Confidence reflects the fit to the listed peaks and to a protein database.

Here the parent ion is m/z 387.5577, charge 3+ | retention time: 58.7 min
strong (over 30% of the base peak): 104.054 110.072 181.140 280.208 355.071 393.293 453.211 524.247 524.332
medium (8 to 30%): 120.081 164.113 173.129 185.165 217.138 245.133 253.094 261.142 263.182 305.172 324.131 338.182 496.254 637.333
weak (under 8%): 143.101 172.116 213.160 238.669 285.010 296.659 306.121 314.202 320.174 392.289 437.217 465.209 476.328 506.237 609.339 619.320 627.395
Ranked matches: {"SLHDAIMIVR(+6)": "99%"}
Molecular formula: C44[13C]6H87N15O14S
Precursor mass error: +2.9 ppm
Share of listed intensity explained: 81%
Peaks accounted for:
104.054	M immonium
110.072	H immonium
164.113	y1-NH3
173.129	a2
181.140	y1
185.165	int(IV-CO)
213.160	int(IV)
217.138	int(IM-CO)
245.133	int(IM)
253.094	int(HD)
263.182	y2-NH3
280.208	y2
320.174	b3-H2O
324.131	int(HDA)
338.182	b3
393.293	y3
437.217	int(LHDA)
453.211	b4
496.254	a5
506.237	b5-H2O
524.247	b5
524.332	y4
609.339	a6
619.320	b6-H2O
637.333	b6

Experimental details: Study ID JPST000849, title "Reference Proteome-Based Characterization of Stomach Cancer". Organism: Homo sapiens. Sample details: strain: SNU-16; material: cells; health: stomach cancer; fraction: fraction 6. Proteins were digested with trypsin. Acquired on Q Exactive with HCD.